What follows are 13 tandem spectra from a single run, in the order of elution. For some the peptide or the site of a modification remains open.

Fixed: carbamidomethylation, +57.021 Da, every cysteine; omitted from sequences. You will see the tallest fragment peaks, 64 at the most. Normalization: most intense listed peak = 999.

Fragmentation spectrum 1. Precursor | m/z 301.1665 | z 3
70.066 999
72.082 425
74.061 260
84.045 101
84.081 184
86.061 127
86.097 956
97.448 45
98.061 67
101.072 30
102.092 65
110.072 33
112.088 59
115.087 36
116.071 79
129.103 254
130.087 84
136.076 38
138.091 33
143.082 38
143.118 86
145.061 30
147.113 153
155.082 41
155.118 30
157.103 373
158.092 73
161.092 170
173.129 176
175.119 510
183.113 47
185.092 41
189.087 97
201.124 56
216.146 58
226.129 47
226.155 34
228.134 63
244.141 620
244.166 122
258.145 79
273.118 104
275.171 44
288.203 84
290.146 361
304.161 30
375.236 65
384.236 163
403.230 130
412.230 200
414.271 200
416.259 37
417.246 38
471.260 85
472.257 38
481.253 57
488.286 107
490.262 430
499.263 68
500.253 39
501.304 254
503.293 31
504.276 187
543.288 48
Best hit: RSPASIDR
Reliability: 0.99
Modified residues: none; Protein match: Signal-induced proliferation-associated 1-like protein 1 (Sipa1l1, Q8C0T5)
Assignments:
- 70.066: imm(P)
- 86.097: imm(L/I)
- 112.088: imm(R-NH3)
- 158.092: y1-NH3
- 173.129: internal SI-CO
- 175.119: y1
- 183.113: internal SI-H2O
- 185.092: internal SP
- 201.124: internal SI
- 216.146: a2
- 226.129: b2-H2O
- 244.141: b2
- 273.118: y2-NH3
- 290.146: y2
- 384.236: a4
- 403.230: y3
- 412.230: b4
- 472.257: y4-H2O
- 481.253: b5-H2O
- 490.262: y4
- 499.263: b5
- 543.288: y5-H2O

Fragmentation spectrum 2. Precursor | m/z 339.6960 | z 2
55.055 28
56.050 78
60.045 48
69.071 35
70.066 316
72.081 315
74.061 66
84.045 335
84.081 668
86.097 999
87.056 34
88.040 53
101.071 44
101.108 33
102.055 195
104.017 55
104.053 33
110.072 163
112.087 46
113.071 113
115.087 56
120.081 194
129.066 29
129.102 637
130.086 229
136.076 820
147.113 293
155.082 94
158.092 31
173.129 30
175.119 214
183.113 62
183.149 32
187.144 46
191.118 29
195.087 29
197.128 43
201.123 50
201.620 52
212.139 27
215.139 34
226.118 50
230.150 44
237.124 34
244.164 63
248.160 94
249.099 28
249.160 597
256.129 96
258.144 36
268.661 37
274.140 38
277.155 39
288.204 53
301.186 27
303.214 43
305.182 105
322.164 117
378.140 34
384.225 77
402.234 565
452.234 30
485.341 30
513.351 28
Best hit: none found

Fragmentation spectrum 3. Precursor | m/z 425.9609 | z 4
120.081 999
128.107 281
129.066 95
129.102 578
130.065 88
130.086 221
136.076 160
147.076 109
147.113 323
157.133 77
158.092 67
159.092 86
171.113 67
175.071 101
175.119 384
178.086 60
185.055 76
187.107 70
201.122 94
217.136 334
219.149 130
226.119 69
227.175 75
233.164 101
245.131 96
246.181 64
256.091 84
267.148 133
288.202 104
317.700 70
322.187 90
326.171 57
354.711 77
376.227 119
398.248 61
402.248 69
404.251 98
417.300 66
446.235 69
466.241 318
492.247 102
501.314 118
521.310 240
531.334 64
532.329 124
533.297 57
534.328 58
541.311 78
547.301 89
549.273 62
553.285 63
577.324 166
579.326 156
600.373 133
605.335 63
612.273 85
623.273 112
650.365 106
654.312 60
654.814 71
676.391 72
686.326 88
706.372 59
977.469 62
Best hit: VFFSDKGPHHLCEK
Reliability: 0.90
Modified residues: only the fixed ones; Protein match: Nesprin-1 (Syne1, Q6ZWR6)
Assignments:
- 120.081: imm(F)
- 129.102: y1-H2O
- 130.086: y1-NH3
- 147.113: y1
- 219.149: a2
- 549.273: y4
- 553.285: y9++
- 654.312: y11++
- 654.814: y11++ 13C
- 686.326: y5
- 977.469: y8

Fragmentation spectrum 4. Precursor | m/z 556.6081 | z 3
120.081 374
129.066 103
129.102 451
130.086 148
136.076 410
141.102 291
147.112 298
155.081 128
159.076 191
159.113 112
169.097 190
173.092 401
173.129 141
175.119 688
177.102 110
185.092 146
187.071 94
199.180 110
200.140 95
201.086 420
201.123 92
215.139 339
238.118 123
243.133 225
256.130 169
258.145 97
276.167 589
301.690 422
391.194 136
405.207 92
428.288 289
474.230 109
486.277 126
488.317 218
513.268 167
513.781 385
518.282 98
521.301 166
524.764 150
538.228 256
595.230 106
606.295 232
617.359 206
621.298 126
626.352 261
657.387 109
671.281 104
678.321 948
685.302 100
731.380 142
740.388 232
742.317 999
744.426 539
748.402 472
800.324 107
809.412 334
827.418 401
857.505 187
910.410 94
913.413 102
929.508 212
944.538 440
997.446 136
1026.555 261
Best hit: KPEGTINSVGFM(+15.99)DTR
Reliability: 0.99
Modified residues: oxidation on M12; Protein match: Signal-induced proliferation-associated 1-like protein 1 (Sipa1l1, Q8C0T5)
Assignments:
- 120.081: imm(F)
- 169.097: b3-H2O++
- 175.119: y1
- 276.167: y2
- 391.194: y3
- 405.207: b8-H2O++
- 474.230: y4-CH4SO
- 513.268: b5
- 538.228: y4
- 621.298: y5-CH4SO
- 626.352: b6
- 678.321: y6-CH4SO
- 685.302: y5
- 740.388: b7
- 742.317: y6
- 809.412: b8-H2O
- 827.418: b8
- 910.410: y8-H2O

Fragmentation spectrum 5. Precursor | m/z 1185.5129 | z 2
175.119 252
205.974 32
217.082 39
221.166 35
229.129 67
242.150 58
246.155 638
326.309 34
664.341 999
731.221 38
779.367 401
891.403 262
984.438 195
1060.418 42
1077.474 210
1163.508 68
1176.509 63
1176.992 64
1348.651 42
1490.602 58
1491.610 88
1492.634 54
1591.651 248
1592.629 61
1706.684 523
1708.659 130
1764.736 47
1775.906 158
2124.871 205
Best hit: TDADADSWSEIREDDAAFEAR
Reliability: 0.90
Modified residues: none; Protein match: Ankyrin-2 (Ank2, Q8C8R3)
Assignments:
- 175.119: y1
- 217.082: b2
- 229.129: y2-NH3
- 246.155: y2
- 664.341: y6
- 779.367: y7
- 891.403: y15++
- 984.438: y17++
- 1077.474: y19++
- 1176.509: p-H2O++
- 1176.992: p-NH3++
- 1591.651: b14
- 1706.684: b15
- 2124.871: b19

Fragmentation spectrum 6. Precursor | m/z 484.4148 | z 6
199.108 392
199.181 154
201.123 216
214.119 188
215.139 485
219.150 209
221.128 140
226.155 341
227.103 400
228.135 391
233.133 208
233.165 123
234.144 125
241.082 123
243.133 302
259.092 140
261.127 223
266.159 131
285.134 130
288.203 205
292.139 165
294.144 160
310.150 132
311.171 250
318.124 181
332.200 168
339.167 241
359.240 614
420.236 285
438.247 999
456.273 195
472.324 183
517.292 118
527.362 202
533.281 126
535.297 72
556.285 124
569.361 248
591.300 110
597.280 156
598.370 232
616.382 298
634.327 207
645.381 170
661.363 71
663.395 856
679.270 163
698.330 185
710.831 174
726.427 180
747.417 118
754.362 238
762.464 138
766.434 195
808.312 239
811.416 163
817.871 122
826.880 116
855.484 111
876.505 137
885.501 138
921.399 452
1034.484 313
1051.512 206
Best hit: LEERYDDLKEEMTLM(+15.99)LNVPKPGHK
Reliability: 0.85
Modified residues: oxidation on M15; Protein match: Unconventional myosin-Va (Myo5a, Q99104)
Assignments:
- 215.139: a2
- 243.133: b2
- 292.139: internal PGH
- 311.171: internal NVP
- 332.200: y6++
- 420.236: y4-H2O
- 438.247: y4
- 517.292: internal PKPGH
- 663.395: y6
- 710.831: b11++
- 762.464: y7
- 817.871: b13-H2O++
- 826.880: b13++
- 876.505: y8
- 921.399: b7
- 1034.484: b8

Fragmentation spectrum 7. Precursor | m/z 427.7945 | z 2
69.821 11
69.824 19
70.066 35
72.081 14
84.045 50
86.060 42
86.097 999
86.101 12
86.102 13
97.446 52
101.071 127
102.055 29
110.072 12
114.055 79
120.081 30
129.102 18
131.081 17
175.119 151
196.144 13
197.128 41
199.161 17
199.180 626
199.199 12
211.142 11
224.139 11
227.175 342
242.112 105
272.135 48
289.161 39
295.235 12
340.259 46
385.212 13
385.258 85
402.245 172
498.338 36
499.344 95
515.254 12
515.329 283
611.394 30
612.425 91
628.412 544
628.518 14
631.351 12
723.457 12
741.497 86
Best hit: LLLLLNR
Reliability: 0.95
Modified residues: none
Assignments:
- 86.097: imm(L/I)
- 175.119: y1
- 199.180: a2
- 227.175: b2
- 272.135: y2-NH3
- 289.161: y2
- 340.259: b3
- 402.245: y3
- 515.329: y4
- 628.412: y5
- 741.497: y6

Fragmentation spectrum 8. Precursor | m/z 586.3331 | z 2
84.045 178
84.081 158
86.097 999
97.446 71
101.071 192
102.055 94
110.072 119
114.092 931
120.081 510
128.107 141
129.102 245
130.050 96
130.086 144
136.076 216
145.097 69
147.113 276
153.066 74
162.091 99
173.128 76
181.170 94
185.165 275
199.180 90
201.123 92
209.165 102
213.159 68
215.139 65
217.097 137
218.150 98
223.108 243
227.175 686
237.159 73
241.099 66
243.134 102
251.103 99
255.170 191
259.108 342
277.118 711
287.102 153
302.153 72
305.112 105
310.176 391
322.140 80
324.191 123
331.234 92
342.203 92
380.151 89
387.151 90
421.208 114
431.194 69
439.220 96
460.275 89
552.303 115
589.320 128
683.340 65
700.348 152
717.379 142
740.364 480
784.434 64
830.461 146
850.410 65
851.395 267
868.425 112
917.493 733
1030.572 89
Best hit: unidentified

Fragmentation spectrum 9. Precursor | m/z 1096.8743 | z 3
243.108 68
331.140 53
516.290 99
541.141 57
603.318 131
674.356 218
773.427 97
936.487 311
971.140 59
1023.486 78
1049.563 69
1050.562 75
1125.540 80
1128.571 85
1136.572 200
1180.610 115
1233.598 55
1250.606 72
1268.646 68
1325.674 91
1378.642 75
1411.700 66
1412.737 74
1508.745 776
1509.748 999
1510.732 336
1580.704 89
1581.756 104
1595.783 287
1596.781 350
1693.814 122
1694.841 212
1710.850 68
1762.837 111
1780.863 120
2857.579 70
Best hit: AITSAQGEHQINQMALSPSGSMLYVASGNAVR
Reliability: 0.90
Modified residues: none; Protein match: Kinesin-like protein KIF21B (Kif21b, Q9QXL1)
Assignments:
- 243.108: internal NQ
- 331.140: internal QMA
- 516.290: y5
- 603.318: y6
- 674.356: y7
- 773.427: y8
- 936.487: y9
- 1023.486: b10
- 1049.563: y10
- 1050.562: y10 13C
- 1136.572: b11
- 1180.610: y11
- 1233.598: b12-NH3
- 1250.606: b12
- 1378.642: b27-NH3++
- 1411.700: y14
- 1508.745: y15
- 1509.748: y15 13C
- 1595.783: y16
- 1596.781: y16 13C
- 1693.814: b16
- 1762.837: b17-H2O
- 1780.863: b17

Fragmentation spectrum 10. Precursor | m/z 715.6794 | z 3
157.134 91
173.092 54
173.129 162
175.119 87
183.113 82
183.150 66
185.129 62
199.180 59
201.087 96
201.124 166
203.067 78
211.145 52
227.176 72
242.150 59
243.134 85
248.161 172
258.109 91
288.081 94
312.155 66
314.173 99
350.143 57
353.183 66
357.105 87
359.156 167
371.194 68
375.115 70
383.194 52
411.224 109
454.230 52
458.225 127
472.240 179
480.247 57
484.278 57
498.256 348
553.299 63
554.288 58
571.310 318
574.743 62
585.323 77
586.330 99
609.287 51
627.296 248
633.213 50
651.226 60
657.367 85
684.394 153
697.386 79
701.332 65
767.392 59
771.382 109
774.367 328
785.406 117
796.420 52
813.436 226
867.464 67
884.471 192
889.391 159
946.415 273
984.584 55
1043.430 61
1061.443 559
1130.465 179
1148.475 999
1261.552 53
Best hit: no confident match

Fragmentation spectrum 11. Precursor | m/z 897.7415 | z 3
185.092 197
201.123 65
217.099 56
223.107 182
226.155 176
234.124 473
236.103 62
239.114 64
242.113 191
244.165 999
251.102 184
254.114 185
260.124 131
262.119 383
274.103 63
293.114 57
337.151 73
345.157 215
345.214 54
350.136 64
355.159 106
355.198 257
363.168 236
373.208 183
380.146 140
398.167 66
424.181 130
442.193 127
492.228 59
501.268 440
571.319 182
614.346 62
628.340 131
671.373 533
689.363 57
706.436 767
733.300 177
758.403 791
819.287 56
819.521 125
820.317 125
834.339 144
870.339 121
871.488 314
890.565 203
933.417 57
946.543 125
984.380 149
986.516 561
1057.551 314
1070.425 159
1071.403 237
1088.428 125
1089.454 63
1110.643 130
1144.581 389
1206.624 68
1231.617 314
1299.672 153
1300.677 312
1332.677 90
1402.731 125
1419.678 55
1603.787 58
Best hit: NFTFNDDFSPSSTSSADLSGLGAEPK
Reliability: 0.99
Modified residues: none; Protein match: Neurabin-1 (Ppp1r9a, H3BJD6)
Assignments:
- 185.092: internal SP
- 201.123: internal LS
- 226.155: y2-H2O
- 234.124: a2
- 244.165: y2
- 262.119: b2
- 274.103: internal SAD
- 345.157: b3-H2O
- 350.136: internal DFS
- 355.159: internal GAEP
- 355.198: y3-H2O
- 363.168: b3
- 373.208: y3
- 492.228: b4-H2O
- 501.268: y5
- 614.346: y6
- 671.373: y7
- 758.403: y8
- 871.488: y9
- 984.380: b8-NH3
- 986.516: y10
- 1057.551: y11
- 1070.425: b9-H2O
- 1071.403: b9-NH3
- 1088.428: b9
- 1144.581: y12
- 1231.617: y13
- 1603.787: y17

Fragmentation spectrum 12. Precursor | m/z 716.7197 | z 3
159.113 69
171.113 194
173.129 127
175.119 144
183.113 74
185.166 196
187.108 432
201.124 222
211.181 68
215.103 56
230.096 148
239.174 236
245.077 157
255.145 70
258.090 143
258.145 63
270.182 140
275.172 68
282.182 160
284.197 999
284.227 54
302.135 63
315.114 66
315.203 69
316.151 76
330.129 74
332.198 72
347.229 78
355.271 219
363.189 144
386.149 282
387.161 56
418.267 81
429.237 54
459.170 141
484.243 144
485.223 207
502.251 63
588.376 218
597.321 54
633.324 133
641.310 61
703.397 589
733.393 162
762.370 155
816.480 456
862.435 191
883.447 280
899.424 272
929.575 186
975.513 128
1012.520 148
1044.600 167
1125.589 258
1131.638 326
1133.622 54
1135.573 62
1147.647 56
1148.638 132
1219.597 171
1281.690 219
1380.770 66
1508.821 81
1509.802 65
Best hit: LGLVPCGAVGVLLHETQEQK
Reliability: 0.99
Modified residues: only the fixed ones; Protein match: Sacsin (Sacs, Q9JLC8)
Assignments:
- 171.113: b2
- 258.145: y2-NH3
- 270.182: internal GLV
- 275.172: y2
- 284.197: b3
- 315.114: internal PCG
- 386.149: internal PCGA
- 485.223: internal PCGAV
- 633.324: y5
- 762.370: y6
- 883.447: y16++
- 899.424: y7
- 1012.520: y8
- 1125.589: y9
- 1281.690: y11
- 1380.770: y12
- 1508.821: y14

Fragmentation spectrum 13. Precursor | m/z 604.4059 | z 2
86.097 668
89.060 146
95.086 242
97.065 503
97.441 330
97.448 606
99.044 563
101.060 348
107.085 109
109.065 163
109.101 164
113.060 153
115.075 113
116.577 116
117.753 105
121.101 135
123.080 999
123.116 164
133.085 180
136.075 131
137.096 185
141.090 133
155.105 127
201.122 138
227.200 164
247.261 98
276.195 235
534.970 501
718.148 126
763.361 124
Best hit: unidentified

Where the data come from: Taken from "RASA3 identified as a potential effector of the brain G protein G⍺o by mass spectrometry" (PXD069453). The sample was taken from Mus musculus. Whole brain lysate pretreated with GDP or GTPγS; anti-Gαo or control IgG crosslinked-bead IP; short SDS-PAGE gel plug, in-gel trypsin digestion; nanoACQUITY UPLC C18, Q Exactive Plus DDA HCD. Conditions of this sample: material: whole brain lysate immunoprecipitate; treatment: control IgG IP; extract: gel plug in-gel tryptic digest. Enzyme used for proteolysis: trypsin. Spectra from Q Exactive Plus, fragmentation method HCD.